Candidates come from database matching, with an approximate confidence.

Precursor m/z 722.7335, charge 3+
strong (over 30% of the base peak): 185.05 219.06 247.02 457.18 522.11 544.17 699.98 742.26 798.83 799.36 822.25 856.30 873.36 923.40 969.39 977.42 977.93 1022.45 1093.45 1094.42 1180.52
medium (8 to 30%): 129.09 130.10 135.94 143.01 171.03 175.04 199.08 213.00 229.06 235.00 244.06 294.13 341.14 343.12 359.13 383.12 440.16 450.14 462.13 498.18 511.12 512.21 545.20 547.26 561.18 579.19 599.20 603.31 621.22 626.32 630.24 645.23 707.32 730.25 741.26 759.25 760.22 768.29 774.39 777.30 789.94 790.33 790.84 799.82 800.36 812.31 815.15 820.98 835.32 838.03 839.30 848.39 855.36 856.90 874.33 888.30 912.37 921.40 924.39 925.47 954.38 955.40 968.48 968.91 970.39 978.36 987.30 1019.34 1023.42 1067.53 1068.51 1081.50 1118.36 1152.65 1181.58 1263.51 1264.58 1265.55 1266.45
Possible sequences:
1) LVLEDIRDLLINNTSPGQR | 99%
Modified residues: none; Formula: C93H160N28O31; Calculated mass: 2165.1804 Da; Precursor mass error: -0.8 ppm; Share of listed intensity explained: 35%; Bond coverage: 14 of 18; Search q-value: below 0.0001; Source protein: Uncharacterized protein (Tery_2076, Q113K7); Taxon: Trichodesmium erythraeum; Precursor neutral mass: 2165.179 Da; Residues whose order the peaks leave open: L1-V2, R7-D8, P16-Q18
Peak assignments: 873.36 (y8) | 977.93 (y17++) | 185.05 (a2) | 798.83 (y14++) | 923.40 (b17-H2O++) | 856.30 (y15++) | 544.17 (y5) | 1180.52 (b10) | 457.18 (y4) | 742.26 (y13++) | 759.25 (y7) | 1181.58 (b10 isotope) | 213.00 (b2) | 874.33 (y8 isotope) | 1067.53 (b9) | 645.23 (y6) | 855.36 (b15++ or y8-H2O) | 440.16 (y4-NH3) | 343.12 (y3-NH3) | 229.06 (y4++) | 954.38 (b8) | 760.22 (y7 isotope) | 741.26 (y7-H2O) | 545.20 (y5 isotope) | 175.04 (y1) | 921.40 (y16++)

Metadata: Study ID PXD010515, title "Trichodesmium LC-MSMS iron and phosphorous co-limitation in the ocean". Taxonomy: Trichodesmium erythraeum IMS101. Proteins extracted, embedded in polyacrylamide tube gel, reduced, alkylated, trypsin digested, peptides extracted; label-free LC-MS/MS on Orbitrap Fusion. Recorded for this sample: strain: IMS101. Protein cleavage by trypsin. Which instrument? Orbitrap Fusion. MS2 resolution: low (0.5 m/z tolerance).